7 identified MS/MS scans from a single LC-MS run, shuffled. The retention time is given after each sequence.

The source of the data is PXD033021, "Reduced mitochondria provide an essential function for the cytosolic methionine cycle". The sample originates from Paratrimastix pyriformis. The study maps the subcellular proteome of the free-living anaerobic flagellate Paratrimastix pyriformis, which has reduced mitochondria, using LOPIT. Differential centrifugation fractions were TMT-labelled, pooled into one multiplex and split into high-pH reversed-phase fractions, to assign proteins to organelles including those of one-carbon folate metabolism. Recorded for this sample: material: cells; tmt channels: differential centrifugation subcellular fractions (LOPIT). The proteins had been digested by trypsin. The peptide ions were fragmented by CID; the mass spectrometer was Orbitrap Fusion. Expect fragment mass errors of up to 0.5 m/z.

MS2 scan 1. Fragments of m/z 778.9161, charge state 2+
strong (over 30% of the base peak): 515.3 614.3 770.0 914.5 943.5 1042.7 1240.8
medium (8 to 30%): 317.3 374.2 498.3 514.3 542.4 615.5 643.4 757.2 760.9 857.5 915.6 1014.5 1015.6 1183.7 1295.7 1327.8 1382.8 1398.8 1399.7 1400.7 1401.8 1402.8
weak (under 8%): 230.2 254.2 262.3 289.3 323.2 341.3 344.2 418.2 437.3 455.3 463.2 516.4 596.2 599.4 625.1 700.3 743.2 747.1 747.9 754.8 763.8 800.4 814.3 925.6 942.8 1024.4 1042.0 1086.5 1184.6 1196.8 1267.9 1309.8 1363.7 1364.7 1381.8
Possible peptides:
#1 [+229.1629]-SGPATGGGEVPGVSR, probability 99%
Annotation: 262.3: y2; 289.3: a1; 317.3: b1; 344.2: y3-NH3; 374.2: b2; 418.2: y4; 498.3: y5-NH3; 514.3: a4; 515.3: y5; 516.4: y5 iso1; 542.4: b4; 614.3: y6; 643.4: b5; 700.3: b6; 757.2: b7; 770.0: parent-H2O²⁺; 800.4: y8; 814.3: b8; 857.5: y9; 914.5: y10; 915.6: y10 iso1; 925.6: b9-H2O; 943.5: b9; 1014.5: a10; 1015.6: y11; 1024.4: b10-H2O; 1042.7: b10; 1086.5: y12; 1183.7: y13; 1184.6: y13 iso1; 1196.8: b12; 1240.8: y14; 1295.7: b13; 1364.7: b14-H2O; 1382.8: b14
RT: 60.4 min

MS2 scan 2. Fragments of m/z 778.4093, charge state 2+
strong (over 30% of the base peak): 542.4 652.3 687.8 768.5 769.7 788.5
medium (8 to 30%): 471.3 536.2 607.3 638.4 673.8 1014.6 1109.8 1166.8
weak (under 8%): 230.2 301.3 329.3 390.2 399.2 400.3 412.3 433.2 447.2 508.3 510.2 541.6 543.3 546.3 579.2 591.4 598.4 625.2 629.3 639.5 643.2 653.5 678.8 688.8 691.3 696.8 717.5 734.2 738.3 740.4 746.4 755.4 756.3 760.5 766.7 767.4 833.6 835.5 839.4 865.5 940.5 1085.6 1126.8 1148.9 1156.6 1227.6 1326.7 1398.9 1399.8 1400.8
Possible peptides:
#1 [+229.1629]-VAAAPEPPFGHAY, probability 99%
Annotation: 301.3: a1; 329.3: b1; 390.2: y3; 400.3: b2; 447.2: y4; 471.3: b3; 542.4: b4; 639.5: b5; 652.3: b11²⁺; 687.8: b12²⁺; 691.3: y6; 768.5: b6; 769.7: parent-H2O²⁺; 788.5: y7; 865.5: b7; 1014.6: y9; 1085.6: y10; 1109.8: b9; 1156.6: y11; 1166.8: b10; 1227.6: y12
RT: 96.9 min

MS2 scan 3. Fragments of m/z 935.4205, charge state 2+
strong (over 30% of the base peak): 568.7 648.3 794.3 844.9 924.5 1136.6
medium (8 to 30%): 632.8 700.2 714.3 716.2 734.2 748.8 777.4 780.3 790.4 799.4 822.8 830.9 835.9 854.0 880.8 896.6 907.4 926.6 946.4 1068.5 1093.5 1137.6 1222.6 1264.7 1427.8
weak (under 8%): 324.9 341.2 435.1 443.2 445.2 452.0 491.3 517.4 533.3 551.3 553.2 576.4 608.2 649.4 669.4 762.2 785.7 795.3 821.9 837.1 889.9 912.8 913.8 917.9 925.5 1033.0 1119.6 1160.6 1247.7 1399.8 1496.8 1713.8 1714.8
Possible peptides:
#1 [+229.1629]-FRDEFPDQYC[+57.0215]TY, probability 99%
Annotation: 443.2: y3; 533.3: b2; 568.7: b7²⁺; 632.8: b8²⁺; 648.3: b3; 649.4: b3 iso1; 714.3: b9²⁺; 716.2: y5-H2O; 734.2: y5; 777.4: b4; 794.3: b10²⁺; 844.9: b11²⁺; 896.6: a5; 907.4: b5-NH3; 924.5: b5; 925.5: b5 iso1; 926.6: parent-H2O²⁺; 946.4: y7; 1093.5: y8; 1119.6: b7-NH3; 1136.6: b7; 1137.6: b7 iso1; 1222.6: y9; 1247.7: b8-NH3; 1264.7: b8; 1399.8: a9; 1427.8: b9
RT: 104.9 min

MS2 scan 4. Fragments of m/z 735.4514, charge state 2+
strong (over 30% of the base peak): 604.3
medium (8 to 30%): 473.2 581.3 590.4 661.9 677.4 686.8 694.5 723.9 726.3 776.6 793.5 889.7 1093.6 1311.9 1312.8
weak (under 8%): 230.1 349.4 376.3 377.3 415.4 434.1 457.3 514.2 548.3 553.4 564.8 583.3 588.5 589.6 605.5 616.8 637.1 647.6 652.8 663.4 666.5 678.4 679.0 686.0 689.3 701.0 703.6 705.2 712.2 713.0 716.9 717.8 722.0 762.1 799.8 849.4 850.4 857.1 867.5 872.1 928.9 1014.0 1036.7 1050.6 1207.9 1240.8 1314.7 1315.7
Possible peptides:
#1 [+229.1629]-FGFLVGK[+229.1629]PF, probability 99%
Annotation: 349.4: a1; 377.3: b1; 553.4: a3; 581.3: b3; 604.3: b7²⁺; 677.4: y4; 678.4: y4 iso1; 694.5: b4; 726.3: parent-H2O²⁺; 776.6: y5; 793.5: b5; 889.7: y6; 1036.7: y7; 1093.6: y8; 1207.9: b7
RT: 147.4 min

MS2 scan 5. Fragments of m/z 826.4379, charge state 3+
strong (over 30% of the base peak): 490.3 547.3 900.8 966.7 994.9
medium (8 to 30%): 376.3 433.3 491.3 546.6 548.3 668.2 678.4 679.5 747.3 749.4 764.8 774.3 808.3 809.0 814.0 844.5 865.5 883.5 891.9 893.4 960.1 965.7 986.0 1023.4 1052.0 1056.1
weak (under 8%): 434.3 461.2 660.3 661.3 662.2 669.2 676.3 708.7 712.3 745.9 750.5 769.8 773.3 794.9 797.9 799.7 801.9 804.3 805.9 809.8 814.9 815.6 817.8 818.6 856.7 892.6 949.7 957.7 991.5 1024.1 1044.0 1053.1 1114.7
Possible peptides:
#1 M[+15.9949]TIVTNAGGPGVLTTDALAMGGGK[+229.1629], probability 99%
Annotation: 376.3: y1; 433.3: y2; 434.3: y2 iso1; 461.2: b4; 490.3: y3; 491.3: y3 iso1; 547.3: y4; 548.3: y4 iso1; 676.3: b6; 678.4: y5; 679.5: y5 iso1; 747.3: b7; 749.4: y6; 750.5: y6 iso1; 804.3: b8; 844.5: y7-H2O; 900.8: b19²⁺; 994.9: b21²⁺; 1023.4: b22²⁺; 1052.0: b23²⁺; 1114.7: b12
RT: 120.1 min

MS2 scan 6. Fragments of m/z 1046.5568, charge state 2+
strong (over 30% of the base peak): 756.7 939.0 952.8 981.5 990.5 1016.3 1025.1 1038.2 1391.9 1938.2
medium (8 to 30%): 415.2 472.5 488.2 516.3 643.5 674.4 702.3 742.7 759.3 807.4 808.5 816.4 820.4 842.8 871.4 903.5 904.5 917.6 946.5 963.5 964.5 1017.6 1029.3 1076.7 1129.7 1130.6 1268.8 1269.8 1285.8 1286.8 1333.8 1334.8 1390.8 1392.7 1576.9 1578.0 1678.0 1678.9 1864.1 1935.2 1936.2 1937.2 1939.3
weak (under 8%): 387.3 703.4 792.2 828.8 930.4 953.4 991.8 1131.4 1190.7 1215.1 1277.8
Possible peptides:
#1 [+229.1629]-GQTWGGSLIRPEATGYGL, probability 99%
Annotation: 387.3: a2; 415.2: b2; 488.2: a3; 516.3: b3; 643.5: b10²⁺; 674.4: a4; 702.3: b4; 703.4: b4 iso1; 756.7: b12²⁺; 759.3: b5; 792.2: b13²⁺; 807.4: y8; 808.5: y8 iso1; 816.4: b6; 903.5: b7; 904.5: b7 iso1; 946.5: y9-NH3; 952.8: b16²⁺; 963.5: y9; 964.5: y9 iso1; 1016.3: b8; 1076.7: y10; 1129.7: b9; 1268.8: b10-NH3; 1285.8: b10; 1333.8: y13; 1390.8: y14; 1576.9: y15; 1678.0: y16
RT: 120.8 min

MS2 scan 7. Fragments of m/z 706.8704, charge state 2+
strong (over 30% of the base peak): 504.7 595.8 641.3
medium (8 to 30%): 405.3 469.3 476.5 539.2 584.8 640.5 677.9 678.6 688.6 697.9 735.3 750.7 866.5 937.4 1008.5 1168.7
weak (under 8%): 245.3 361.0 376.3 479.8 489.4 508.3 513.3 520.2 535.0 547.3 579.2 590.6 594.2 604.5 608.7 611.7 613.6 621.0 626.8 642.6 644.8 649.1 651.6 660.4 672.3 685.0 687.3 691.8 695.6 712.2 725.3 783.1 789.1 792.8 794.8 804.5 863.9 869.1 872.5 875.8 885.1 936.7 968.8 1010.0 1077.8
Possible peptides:
#1 [+229.1629]-MFAGVMAAC[+57.0215]LL, probability 99%
Annotation: 245.3: y2; 405.3: y3; 476.5: y4; 508.3: b2; 547.3: y5; 678.6: y6; 697.9: parent-H2O²⁺; 735.3: b5; 866.5: b6; 937.4: b7; 1008.5: b8; 1168.7: b9
RT: 173.2 min